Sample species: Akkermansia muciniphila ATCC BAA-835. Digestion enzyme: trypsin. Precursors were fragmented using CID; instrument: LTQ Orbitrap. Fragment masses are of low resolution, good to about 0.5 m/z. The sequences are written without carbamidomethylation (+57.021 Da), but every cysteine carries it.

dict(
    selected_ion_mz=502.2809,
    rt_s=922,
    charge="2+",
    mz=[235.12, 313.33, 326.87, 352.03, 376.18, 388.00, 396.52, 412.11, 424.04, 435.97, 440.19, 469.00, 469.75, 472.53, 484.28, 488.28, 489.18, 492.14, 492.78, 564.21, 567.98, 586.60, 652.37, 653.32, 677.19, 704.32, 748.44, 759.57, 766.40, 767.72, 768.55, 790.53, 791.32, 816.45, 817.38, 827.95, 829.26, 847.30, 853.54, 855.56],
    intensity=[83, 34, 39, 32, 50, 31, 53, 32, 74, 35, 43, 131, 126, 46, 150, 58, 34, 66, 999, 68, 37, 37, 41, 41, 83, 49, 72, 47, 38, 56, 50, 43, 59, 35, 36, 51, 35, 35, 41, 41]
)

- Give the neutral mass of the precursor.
  1002.547 Da, calculated as (m/z − 1.00728) × 2.

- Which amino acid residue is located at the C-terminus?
  That is arginine (R).

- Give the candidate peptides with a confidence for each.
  {"GVVALQSSSR": "very high, 99%"}

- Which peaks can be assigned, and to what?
  440.19 = b5 | 492.78 = prec-H2O 2+ | 564.21 = y5 | 677.19 = y6 | 748.44 = y7 | 847.30 = y8

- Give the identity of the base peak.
  The peak at m/z 492.78 belongs to prec-H2O 2+, i.e. the whole peptide after loss of water.

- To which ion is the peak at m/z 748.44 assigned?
  m/z 748.44 is due to y7, that is, the last 7 residues (ALQSSSR), charge 1+.

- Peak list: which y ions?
  y5, y6, y7 and y8.